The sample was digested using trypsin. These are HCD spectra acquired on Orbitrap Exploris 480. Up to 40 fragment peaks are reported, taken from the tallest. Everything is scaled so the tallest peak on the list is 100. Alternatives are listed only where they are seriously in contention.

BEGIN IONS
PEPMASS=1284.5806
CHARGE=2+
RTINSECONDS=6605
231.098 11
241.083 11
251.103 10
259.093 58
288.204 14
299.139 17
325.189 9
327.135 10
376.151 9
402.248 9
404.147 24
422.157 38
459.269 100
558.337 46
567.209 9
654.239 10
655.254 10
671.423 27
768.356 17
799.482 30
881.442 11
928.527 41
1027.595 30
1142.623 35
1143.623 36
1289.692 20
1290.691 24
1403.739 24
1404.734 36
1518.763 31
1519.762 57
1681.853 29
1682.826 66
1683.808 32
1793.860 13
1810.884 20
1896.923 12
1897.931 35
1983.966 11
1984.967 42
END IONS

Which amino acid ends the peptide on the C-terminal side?
R, that is, arginine.

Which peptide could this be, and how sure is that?
EEYYSSQYDNFDVEQLVGNLR
Match confidence: very high

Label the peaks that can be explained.
459.269 -> y4; 259.093 -> b2; 1519.762 -> y13 iso1; 558.337 -> y5; 928.527 -> y8; 422.157 -> b3; 1404.734 -> y12 iso1; 1143.623 -> y10 iso1; 1142.623 -> y10; 1518.763 -> y13; 1027.595 -> y9; 799.482 -> y7; 671.423 -> y6; 1403.739 -> y12; 404.147 -> b3-H2O; 1290.691 -> y11 iso1; 1289.692 -> y11; 299.139 -> internal YY-CO; 288.204 -> y2; 1896.923 -> y16; 241.083 -> b2-H2O; 231.098 -> a2; 1983.966 -> y17; 327.135 -> internal YY; 251.103 -> internal YS; 654.239 -> b5-H2O; 402.248 -> y3; 567.209 -> b4-H2O

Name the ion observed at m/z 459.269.
The ion y4 gives the peak at m/z 459.269; it corresponds to the last 4 residues (GNLR), charge 1+.

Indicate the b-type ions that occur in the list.
b2 and b3.